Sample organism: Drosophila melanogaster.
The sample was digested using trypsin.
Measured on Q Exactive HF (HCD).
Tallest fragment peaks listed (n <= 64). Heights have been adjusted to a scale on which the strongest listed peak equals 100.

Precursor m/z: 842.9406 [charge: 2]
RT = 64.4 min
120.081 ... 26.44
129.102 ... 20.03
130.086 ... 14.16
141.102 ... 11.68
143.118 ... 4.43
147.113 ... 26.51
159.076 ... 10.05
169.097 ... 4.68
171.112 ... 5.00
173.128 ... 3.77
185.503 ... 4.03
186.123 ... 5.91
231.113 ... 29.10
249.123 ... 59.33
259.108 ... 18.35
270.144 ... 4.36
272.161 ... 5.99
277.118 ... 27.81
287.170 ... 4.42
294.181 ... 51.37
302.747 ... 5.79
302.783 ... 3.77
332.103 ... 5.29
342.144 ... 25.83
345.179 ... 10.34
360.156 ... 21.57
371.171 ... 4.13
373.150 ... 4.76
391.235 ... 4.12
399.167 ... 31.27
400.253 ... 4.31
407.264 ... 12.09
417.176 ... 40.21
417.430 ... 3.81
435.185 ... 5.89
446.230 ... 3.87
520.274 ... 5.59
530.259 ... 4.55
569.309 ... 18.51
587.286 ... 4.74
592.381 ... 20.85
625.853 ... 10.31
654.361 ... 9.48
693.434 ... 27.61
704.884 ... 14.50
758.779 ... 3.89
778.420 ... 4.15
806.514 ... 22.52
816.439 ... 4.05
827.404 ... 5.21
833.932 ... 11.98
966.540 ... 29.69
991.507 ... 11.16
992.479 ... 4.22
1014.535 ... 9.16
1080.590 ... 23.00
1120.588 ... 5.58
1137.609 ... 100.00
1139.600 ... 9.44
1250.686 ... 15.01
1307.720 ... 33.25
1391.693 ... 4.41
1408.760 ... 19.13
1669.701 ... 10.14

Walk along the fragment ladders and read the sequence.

The precursor at m/z 842.9406 with charge 2+ has a neutral mass of 1683.867 Da.

The y series is read from the C-terminus and starts from water plus a proton (19.018):
y1 147.113: +128.095 = K
y2 294.181: +147.068 = F
y3 407.264: +113.083 = L/I
y4 592.381: +185.117 = K(+57.02)
y5 693.434: +101.053 = T
y6 806.514: +113.080 = L/I
y7 966.540: +160.026 = C(+57.02)
y8 1080.590: +114.050 = N
y9 1137.609: +57.019 = G
y10 1250.686: +113.077 = L/I
y11 1307.720: +57.034 = G
y12 1408.760: +101.040 = T
Taking the last y ion from MH+ leaves 276.11 = a gap that fits E + F (order open)

b series, read from the N-terminus, beginning at a proton (1.007):
b2 277.118: +276.111 = a gap that fits E + F (order open)
b4 435.185: +158.067 = a gap that fits A + S, or G + T (order open)
b? 1391.693: +956.508 = a stretch of undetermined residues
Delta (MH+ - H2O - last b): 275.17 = a gap that fits F + K (order open)

That gives {276.111}TGLGNC(+57.02)LTK(+57.02)LFK; these steps do not settle the rest. L = Leu or Ile.

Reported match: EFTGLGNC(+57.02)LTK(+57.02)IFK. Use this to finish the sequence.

The gap of 276.111 is EF, calculated 276.111.
Its calculated mass is 1683.865 Da, and the precursor gives 1683.867.

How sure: high, 90%
Peak assignments: 120.081 [Imm-F] | 129.102 [y1-H2O] | 130.086 [y1-NH3] | 143.118 [int GL-CO] | 147.113 [y1] | 159.076 [int TG] | 171.112 [int GL] | 249.123 [a2] | 259.108 [b2-H2O] | 272.161 [int TGL] | 277.118 [b2] | 287.170 [int TK(+57.02)] | 294.181 [y2] | 332.103 [int GNC(+57.02)] | 360.156 [b3-H2O] | 400.253 [int LTK(+57.02)] | 407.264 [y3] | 417.176 [b4-H2O] | 435.185 [b4] | 530.259 [b5-H2O] | 569.309 [y9(2+)] | 587.286 [b6-H2O] | 592.381 [y4] | 625.853 [y10(2+)] | 654.361 [y11(2+)] | 693.434 [y5] | 704.884 [y12(2+)] | 778.420 [y13(2+)] | 806.514 [y6] | 833.932 [parent-H2O(2+)] | 966.540 [y7] | 1080.590 [y8] | 1120.588 [y9-NH3] | 1137.609 [y9] | 1250.686 [y10] | 1307.720 [y11] | 1391.693 [b12] | 1408.760 [y12]